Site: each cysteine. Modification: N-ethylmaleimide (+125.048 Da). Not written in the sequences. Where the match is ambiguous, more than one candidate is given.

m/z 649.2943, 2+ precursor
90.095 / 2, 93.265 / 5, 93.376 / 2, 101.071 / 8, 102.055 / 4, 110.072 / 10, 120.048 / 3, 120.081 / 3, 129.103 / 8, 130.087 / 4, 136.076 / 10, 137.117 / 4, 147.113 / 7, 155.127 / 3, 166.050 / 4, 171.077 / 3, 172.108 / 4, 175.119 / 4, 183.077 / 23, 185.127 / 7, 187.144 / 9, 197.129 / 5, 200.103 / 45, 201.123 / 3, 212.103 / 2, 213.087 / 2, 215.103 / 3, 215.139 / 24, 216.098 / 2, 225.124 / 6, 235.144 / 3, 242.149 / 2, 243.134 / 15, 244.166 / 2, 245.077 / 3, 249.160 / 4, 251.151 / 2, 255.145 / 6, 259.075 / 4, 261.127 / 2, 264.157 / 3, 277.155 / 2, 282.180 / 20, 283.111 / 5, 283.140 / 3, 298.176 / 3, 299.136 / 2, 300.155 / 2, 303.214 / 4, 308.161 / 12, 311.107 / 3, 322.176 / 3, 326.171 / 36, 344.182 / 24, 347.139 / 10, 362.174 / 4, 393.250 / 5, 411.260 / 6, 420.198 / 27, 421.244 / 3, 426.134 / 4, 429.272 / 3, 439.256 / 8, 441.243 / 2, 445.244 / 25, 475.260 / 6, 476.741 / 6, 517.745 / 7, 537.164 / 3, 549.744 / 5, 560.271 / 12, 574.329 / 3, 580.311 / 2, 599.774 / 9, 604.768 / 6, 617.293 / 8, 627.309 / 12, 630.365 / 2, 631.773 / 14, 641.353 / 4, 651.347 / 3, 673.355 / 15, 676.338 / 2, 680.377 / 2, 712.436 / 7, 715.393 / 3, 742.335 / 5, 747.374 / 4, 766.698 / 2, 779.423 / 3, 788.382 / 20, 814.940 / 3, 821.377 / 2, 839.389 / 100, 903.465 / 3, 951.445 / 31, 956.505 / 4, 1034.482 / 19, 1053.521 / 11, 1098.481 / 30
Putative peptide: AQM[Oxidation]YDLDYPR[Label:13C(6)15N(4)]
Estimated probability: 0.99
Elemental formula: C50[13C]6H82N10[15N]4O19S | Calculated monoisotopic mass: 1296.5684 Da | Mass error: +4.3 ppm | Matched intensity: 37% | Backbone bonds with an ion: 8 of 9 | Residues whose order the peaks leave open: A1-Q2
Annotated peaks: 185.127 y1+ +R[Label:13C(6)15N(4)]; 282.180 y2+ +P; 445.244 y3+ +Y; 560.271 y4+ +D; 673.355 y5+ +L; 788.382 y6+ +D; 951.445 y7+ +Y; 1098.481 y8+ +M[Oxidation]; 549.744 y8++; 200.103 b2+ +AQ; 347.139 b3+ +M[Oxidation]; 1034.482 y8-CH4SO+; 517.745 y8-CH4SO++; 604.768 y9-H2O++; 183.077 b2-NH3+; 283.140 b3-CH4SO+; 172.108 a2+; 617.293 precursor-CH4SO++; 426.134 int. M[Oxidation]YD; 101.071 immonium Q; 136.076 immonium Y

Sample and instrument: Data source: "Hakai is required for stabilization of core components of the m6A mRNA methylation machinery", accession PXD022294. The sample is from Drosophila melanogaster. The sample: strain: S2R+; material: cells; silac mix: Hakai knockdown (heavy) vs lacZ control knockdown (light), forward. Enzyme: trypsin. MS/MS on Q Exactive Plus, fragmentation by HCD.